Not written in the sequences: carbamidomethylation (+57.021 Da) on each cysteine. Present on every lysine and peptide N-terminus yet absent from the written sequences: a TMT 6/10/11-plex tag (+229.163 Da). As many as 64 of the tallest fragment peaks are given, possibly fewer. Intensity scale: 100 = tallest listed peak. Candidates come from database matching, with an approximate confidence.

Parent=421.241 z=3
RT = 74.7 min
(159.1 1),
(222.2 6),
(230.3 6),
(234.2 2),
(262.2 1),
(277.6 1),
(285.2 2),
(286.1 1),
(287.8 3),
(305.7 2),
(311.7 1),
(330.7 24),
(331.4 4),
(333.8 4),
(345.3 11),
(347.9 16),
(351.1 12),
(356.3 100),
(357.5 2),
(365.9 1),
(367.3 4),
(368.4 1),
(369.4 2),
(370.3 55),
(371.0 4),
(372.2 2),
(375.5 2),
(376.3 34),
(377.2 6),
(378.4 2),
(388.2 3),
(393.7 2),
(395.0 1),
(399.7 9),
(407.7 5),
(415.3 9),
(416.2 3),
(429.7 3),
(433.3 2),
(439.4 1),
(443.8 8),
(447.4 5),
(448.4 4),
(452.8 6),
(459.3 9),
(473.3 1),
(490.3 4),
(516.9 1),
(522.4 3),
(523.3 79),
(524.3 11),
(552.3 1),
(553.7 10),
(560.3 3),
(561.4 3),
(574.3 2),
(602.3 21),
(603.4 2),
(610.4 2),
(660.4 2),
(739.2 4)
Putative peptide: FM[Oxidation]AGSFK
Probability correct: 98%
Could also be: none close
Modifications: oxidation on M2
Elemental formula: C53[13C]8H94N10[15N]2O14S
Calculated mass: 1260.6942 Da
Share of listed intensity explained: 24%
Cleavages seen: 2 of 6
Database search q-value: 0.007
Protein match: Ubiquitin-like domain-containing protein (PAPYR_9788, A0ABQ8U7K2)
Residues: 342-348
Residues whose order the peaks leave open: F1-S5
Peak assignments: y1 at 376.3, p-H2O³⁺ at 415.3, y2 at 523.3, b5 at 739.2

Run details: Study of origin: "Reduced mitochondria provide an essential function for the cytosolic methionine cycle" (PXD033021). Sample origin: Paratrimastix pyriformis. Conditions of this sample: material: cells; tmt channels: differential centrifugation subcellular fractions (LOPIT). Proteolysis was carried out with trypsin. The mass spectrometer used was Orbitrap Fusion, with CID as the fragmentation method. The fragment scans are low resolution (about ±0.5 m/z).